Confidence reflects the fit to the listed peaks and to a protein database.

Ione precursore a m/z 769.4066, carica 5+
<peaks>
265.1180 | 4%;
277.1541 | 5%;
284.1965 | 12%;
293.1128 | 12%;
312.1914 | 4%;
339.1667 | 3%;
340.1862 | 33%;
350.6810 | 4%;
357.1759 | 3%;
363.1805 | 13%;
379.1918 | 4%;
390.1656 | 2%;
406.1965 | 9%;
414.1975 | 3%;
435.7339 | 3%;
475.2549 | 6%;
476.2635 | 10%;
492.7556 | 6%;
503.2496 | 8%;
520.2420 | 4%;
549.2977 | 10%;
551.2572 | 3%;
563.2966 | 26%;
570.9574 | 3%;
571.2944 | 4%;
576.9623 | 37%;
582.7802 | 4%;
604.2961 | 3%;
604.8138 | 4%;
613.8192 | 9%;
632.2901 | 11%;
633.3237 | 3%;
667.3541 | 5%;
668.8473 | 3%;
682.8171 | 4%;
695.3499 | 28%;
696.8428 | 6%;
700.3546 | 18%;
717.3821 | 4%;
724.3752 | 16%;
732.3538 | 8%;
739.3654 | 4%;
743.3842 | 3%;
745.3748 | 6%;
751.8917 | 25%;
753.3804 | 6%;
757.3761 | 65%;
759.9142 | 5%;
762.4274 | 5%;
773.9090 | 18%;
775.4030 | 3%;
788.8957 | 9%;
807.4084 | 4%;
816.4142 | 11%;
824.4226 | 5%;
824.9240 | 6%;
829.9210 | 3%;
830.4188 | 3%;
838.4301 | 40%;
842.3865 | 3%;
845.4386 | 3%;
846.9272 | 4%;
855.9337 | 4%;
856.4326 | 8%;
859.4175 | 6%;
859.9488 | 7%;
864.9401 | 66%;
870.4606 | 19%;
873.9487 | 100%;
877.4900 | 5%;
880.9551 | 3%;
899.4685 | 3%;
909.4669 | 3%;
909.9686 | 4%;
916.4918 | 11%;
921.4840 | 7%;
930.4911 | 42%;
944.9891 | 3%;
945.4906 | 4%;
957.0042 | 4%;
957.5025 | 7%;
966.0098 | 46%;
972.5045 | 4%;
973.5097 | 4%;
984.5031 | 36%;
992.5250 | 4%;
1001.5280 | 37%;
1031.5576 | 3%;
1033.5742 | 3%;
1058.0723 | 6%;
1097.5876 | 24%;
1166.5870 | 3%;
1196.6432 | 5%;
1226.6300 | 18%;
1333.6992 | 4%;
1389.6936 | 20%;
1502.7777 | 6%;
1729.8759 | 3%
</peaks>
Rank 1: GLIVNAGHGLTYHNVEAIAALPEIYELNIGHSIMGR, high, 99%
Modified residues: none | Precursor mass error: +0.7 ppm | Explained intensity: 85% | Cleavages seen: 25 of 35 | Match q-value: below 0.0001 | Taxon: Aliivibrio salmonicida | Measured neutral mass: 3841.997 Da | Order taken from the database: G1-I3, V4-H8, G9-T11, M34-R36
Ions assigned:
265.12 → int(TY)
277.15 → int(IY)
284.20 → b3
293.11 → int(YE)
339.17 → int(ELN-H2O)
340.19 → int(LPE)
350.68 → y6^2+
357.18 → int(ELN)
363.18 → y3
379.19 → y7^2+
406.20 → int(EIY)
414.20 → int(NVEA)
435.73 → y8^2+
476.26 → y4
492.76 → y9^2+
503.25 → int(PEIY)
520.24 → int(YELN)
549.30 → y10^2+
563.30 → y5
576.96 → y15^3+
604.81 → y11-H2O^2+
613.82 → y11^2+
632.29 → int(PEIYE)
667.35 → b13^2+
695.35 → y12^2+
700.35 → y6
724.38 → b14^2+
739.37 → y7-H2O
743.38 → y13-NH3^2+
745.37 → int(PEIYEL)
751.89 → y13^2+
757.38 → y7
762.43 → b8
773.91 → b15^2+
807.41 → y14-H2O^2+
816.41 → y14^2+
829.92 → b16-NH3^2+
830.42 → b16-NH3^2+ isotope
838.43 → b16^2+
855.93 → y15-H2O^2+
856.43 → y15-NH3^2+
864.94 → y15^2+
870.46 → y8
873.95 → b17^2+
921.48 → y16^2+
930.49 → b18^2+
957.00 → y17^2+
957.50 → b19-NH3^2+
966.01 → b19^2+
984.50 → y9
992.53 → y18^2+
1001.53 → b20^2+
1033.57 → b11
1058.07 → b21^2+
1097.59 → y10
1196.64 → b12
1226.63 → y11
1333.70 → b13
1389.69 → y12
1502.78 → y13
1729.88 → b17-NH3

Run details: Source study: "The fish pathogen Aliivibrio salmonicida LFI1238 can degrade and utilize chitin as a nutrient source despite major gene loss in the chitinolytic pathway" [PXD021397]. The sample comes from Aliivibrio salmonicida LFI1238. Conditions of this sample: strain: LFI1238; medium: minimal medium with 1% beta-chitin as sole carbon source; time: mid-exponential phase. Proteolytic enzyme: trypsin. Note that the data were acquired on Q Exactive with HCD fragmentation.